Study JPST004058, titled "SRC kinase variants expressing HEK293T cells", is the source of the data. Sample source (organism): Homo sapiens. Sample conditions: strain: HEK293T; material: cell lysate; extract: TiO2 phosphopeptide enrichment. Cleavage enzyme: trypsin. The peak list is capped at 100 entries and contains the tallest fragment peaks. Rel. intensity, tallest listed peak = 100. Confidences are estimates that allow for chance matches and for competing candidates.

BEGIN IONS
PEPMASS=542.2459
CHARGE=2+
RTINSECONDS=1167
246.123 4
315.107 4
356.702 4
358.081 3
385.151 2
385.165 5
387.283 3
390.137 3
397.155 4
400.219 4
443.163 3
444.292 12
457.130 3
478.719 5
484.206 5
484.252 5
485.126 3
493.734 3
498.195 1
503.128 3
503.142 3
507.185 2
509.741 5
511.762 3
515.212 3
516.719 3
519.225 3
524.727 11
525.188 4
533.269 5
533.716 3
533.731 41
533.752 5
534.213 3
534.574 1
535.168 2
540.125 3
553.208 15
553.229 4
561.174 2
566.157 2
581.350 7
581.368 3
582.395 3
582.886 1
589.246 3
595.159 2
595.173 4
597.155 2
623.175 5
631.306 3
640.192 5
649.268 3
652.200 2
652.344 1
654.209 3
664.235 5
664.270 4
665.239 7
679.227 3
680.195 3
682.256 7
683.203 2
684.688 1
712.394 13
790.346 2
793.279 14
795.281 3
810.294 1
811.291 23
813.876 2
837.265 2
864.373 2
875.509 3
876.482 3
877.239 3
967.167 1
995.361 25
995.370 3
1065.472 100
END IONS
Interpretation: QY(ph)MHGIVR
Conf.: near certain, 99%
PTMs: phosphorylation on Y2
Molecular formula: C44H71N14O14PS
Mass error: +3.7 ppm
Matched intensity: 23%
Backbone bonds with an ion: 4 of 7
Organism: Homo sapiens
Measured neutral mass: 1082.477 Da
Marked peaks: 444.29 -> y4, 581.35 -> y5, 712.39 -> y6, 356.70 -> y6(2+), 503.14 -> b3, 640.19 -> b4, 810.29 -> b6, 485.13 -> b3-H2O, 623.18 -> b4-NH3, 680.20 -> b5-NH3, 793.28 -> b6-NH3, 533.73 -> parent-NH3(2+)